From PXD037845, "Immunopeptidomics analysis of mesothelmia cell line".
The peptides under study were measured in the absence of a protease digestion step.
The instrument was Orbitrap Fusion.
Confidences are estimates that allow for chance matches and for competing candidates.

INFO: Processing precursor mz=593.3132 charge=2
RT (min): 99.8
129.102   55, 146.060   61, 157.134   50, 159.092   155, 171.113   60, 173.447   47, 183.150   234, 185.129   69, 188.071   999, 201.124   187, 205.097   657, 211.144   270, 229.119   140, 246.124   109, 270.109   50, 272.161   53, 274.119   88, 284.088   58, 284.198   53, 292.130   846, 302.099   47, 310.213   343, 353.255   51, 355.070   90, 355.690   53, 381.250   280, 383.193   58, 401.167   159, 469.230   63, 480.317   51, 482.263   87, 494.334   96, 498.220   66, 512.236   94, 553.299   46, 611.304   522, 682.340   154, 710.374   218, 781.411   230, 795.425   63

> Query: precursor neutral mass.
1184.612 Da, from (m/z − 1.00728) × 2.

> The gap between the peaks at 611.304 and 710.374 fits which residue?
The residue matching the gap of 99.070 is valine (V), residue mass 99.068.

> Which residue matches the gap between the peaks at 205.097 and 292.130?
Difference 87.033, in line with serine (S) (residue mass 87.032).

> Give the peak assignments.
[(205.10, "y1 +W"), (292.13, "y2 +S"), (229.12, "b2 +VE"), (401.17, "b4 +GD"), (498.22, "b5 +P"), (611.30, "b6 +I"), (710.37, "b7 +V"), (781.41, "b8 +A"), (274.12, "y2-H2O"), (201.12, "a2"), (157.13, "int AL-CO"), (171.11, "int VA"), (183.15, "int PI-CO"), (185.13, "int AL"), (211.14, "int PI"), (270.11, "int GDP"), (272.16, "int ALS"), (284.09, "int EGD-H2O"), (284.20, "int IVA"), (302.10, "int EGD"), (310.21, "int PIV"), (381.25, "int PIVA"), (383.19, "int GDPI"), (494.33, "int PIVAL"), (159.09, "imm(W)")]

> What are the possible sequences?
VEGDPIVALSW
Certainty: 99%
Runners-up: none close

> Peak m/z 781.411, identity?
m/z 781.411 is labelled b8, which refers to the first 8 residues (VEGDPIVA), charge 1+.

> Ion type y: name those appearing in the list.
y1 and y2.